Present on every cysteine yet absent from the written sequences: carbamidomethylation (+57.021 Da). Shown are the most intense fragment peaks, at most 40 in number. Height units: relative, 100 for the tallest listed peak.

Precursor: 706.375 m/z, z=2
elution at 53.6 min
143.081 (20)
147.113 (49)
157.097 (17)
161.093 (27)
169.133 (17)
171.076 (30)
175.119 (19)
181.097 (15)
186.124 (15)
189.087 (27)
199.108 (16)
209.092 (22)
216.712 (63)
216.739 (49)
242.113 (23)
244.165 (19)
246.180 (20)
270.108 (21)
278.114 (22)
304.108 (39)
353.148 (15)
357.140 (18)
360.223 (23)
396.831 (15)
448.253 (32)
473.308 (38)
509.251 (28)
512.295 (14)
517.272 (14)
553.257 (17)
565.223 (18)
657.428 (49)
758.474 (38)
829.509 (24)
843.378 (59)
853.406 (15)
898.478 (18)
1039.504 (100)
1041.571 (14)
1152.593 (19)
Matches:
* EPSGPDATAILNVK [confident]
Chemical formula: C61H102N16O22
Backbone bonds with an ion: 7 of 13
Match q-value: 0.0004
Protein's organism: Bos taurus
Neutral mass: 1410.735 Da
Ions assigned: {"147.113": "y(1)", "199.108": "a(2)", "209.092": "b(2)-H2O", "242.113": "int(PSG)", "246.180": "y(2)", "270.108": "int(GPD)", "353.148": "b(4)-H2O", "357.140": "int(SGPD)", "360.223": "y(3)", "473.308": "y(4)", "512.295": "y(10)-H2O^2", "565.223": "b(6)-H2O", "657.428": "y(6)", "758.474": "y(7)", "829.509": "y(8)"}

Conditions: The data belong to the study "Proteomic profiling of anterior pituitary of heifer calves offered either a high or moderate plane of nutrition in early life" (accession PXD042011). Species of origin: Bos taurus. Sample details: material: anterior pituitary; treatment: high plane of nutrition; time: 21 weeks of age. Enzyme: trypsin. Recorded with HCD fragmentation (instrument: Q Exactive HF).